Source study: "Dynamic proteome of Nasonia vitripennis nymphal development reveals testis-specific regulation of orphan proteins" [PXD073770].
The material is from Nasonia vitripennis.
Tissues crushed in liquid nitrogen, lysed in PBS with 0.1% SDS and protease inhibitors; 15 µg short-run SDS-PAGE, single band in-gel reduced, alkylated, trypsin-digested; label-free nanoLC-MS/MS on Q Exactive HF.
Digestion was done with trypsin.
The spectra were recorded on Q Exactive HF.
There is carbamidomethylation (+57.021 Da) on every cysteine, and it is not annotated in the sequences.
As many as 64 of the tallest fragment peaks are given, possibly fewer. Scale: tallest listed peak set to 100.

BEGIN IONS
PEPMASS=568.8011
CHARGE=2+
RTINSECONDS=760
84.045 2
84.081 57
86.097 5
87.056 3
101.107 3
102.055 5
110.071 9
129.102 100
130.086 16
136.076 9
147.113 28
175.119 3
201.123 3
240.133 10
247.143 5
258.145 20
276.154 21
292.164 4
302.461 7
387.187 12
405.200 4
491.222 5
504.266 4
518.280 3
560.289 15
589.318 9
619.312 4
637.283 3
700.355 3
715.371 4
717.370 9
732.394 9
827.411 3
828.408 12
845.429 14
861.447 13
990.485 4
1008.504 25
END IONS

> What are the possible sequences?
  KYQQAIEEK (confidence 0.99)

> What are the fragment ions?
84.045,immonium E-H2O
84.081,immonium K-NH3
86.097,immonium L/I
101.107,a1
102.055,immonium E
129.102,y1-H2O
130.086,y1-NH3
136.076,immonium Y
147.113,y1
258.145,y2-H2O
276.154,y2
292.164,b2
387.187,y3-H2O
405.200,y3
491.222,internal YQQA
518.280,y4
560.289,precursor-NH3^2
589.318,y5
619.312,b5
700.355,y6-NH3
715.371,b6-NH3
717.370,y6
732.394,b6
827.411,y7-H2O
828.408,y7-NH3
845.429,y7
861.447,b7
990.485,b8
1008.504,y8

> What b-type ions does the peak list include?
b2, b5, b6, b7 and b8.

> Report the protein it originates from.
Myosin heavy chain, non-muscle (A0A7M7PWB7), residues 892 to 900 (shared; other genes: 3).